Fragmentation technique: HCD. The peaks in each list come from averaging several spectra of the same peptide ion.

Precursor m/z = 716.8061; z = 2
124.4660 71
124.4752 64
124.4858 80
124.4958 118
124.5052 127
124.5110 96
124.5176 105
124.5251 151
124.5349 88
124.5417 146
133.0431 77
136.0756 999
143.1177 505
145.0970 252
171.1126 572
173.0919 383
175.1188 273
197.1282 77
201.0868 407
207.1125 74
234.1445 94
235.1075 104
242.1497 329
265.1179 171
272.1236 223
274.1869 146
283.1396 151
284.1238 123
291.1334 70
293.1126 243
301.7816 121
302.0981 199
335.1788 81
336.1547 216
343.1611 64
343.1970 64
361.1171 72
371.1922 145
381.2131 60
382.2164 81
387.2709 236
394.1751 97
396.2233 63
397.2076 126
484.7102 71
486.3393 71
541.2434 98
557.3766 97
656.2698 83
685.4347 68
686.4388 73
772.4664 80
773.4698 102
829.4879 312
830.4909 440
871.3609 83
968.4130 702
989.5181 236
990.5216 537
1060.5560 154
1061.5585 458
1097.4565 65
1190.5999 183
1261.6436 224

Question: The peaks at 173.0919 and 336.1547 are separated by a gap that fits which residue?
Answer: Subtraction gives 163.0628, which matches the residue mass of tyrosine (Y) (163.0633).

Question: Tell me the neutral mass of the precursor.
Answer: 1431.598 Da, i.e. (m/z − 1.00728) × 2.

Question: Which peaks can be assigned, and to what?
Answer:
| m/z | ion |
|---|---|
| 133.04 | Imm-C(cam) |
| 136.08 | Imm-Y |
| 145.10 | a_2 |
| 173.09 | b_2 |
| 234.14 | y_2 |
| 336.15 | b_3 |
| 394.18 | y_3 |
| 484.71 | y_8²⁺ |
| 541.24 | y_4 |
| 656.27 | y_5 |
| 871.36 | y_7 |
| 968.41 | y_8 |
| 1097.46 | y_9 |

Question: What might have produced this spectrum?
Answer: TAYEPSQDFC(cam)SK, 99%

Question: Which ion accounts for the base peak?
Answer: Peak at m/z 136.0756, assigned Imm-Y: the immonium ion of tyrosine.

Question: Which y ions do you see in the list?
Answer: y2, y3, y4, y5, y7, y8 and y9.